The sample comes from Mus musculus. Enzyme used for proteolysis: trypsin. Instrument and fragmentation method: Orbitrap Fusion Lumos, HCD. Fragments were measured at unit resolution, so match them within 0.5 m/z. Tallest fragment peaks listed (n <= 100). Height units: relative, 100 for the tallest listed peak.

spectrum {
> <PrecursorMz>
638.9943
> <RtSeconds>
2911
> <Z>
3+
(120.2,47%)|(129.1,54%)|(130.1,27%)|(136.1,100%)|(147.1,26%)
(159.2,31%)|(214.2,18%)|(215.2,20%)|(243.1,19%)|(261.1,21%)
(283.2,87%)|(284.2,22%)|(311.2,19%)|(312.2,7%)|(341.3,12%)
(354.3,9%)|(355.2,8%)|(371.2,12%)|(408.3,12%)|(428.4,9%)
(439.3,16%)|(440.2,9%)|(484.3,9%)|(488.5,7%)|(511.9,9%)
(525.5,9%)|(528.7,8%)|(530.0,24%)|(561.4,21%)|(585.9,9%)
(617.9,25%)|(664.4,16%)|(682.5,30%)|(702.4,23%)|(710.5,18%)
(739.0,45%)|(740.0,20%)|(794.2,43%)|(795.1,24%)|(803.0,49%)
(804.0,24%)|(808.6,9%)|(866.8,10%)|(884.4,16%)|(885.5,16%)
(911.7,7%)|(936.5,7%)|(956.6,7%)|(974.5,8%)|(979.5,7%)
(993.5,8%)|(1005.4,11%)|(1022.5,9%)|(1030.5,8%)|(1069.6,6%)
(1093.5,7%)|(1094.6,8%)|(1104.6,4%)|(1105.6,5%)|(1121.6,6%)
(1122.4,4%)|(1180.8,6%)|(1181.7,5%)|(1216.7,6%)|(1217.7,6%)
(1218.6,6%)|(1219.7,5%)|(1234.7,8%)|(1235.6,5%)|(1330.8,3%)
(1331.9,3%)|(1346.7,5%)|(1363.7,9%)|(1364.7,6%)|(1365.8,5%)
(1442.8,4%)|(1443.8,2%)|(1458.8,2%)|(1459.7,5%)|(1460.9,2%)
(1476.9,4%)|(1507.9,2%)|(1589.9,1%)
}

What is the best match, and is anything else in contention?
- FYQLELVNRETNFNK (very high, 99%)

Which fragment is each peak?
120.2,imm(F)
129.1,y1-18
136.1,imm(Y)
147.1,y1
243.1,y2-18
261.1,y2
283.2,a2
311.2,b2
341.3,b5(2+)
408.3,y3
439.3,b3
511.9,y8(2+)
561.4,y9(2+)
617.9,y10(2+)
664.4,b5-17
682.5,y11(2+)
739.0,y12(2+)
794.2,b6 or y13-18(2+)
803.0,y13(2+)
884.4,y14(2+)
1005.4,y8-17
1022.5,y8
1121.6,y9
1122.4,y9 M+1
1216.7,y10-18
1217.7,y10-17
1218.6,y10-17 M+1
1234.7,y10
1235.6,y10 M+1
1346.7,y11-17
1363.7,y11
1364.7,y11 M+1
1458.8,y12-18
1459.7,y12-17
1460.9,y12-17 M+1
1476.9,y12
1507.9,b12

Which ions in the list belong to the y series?
y1, y2, y3, y8, y9, y10, y11, y12, y13 and y14.